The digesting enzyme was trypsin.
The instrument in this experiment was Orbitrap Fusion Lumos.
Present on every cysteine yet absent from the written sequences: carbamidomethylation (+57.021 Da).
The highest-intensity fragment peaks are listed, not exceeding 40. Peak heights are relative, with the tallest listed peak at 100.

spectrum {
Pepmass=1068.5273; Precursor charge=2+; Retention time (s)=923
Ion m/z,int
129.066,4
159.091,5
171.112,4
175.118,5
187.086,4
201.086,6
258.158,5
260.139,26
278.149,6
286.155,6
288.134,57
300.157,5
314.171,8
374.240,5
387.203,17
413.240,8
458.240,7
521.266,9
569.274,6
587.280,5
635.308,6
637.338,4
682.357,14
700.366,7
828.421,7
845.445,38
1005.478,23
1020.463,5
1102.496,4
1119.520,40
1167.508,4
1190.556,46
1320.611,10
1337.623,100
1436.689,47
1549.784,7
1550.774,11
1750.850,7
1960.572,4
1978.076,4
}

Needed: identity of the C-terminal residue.
R (arginine).

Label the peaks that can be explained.
y1 at 175.12, y5 at 521.27, y6 at 635.31, y8 at 845.45, y9 at 1005.48, y10 at 1119.52, y11 at 1190.56, y12 at 1337.62, y13 at 1436.69, y14 at 1549.78, b2 at 288.13, b3 at 387.20, b4 at 458.24, b5 at 587.28, b6 at 700.37, y2-H2O at 258.16, y8-NH3 at 828.42, y10-NH3 at 1102.50, b5-H2O at 569.27, b6-H2O at 682.36, a2 at 260.14, int(VA) at 171.11, int(AE) at 201.09, int(WV) at 286.16, int(VAE) at 300.16, int(AEL) at 314.17, int(VAEL) at 413.24, imm(W) at 159.09

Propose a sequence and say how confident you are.
1) TWVAELVFANCPLNGTSTR	confident, 99%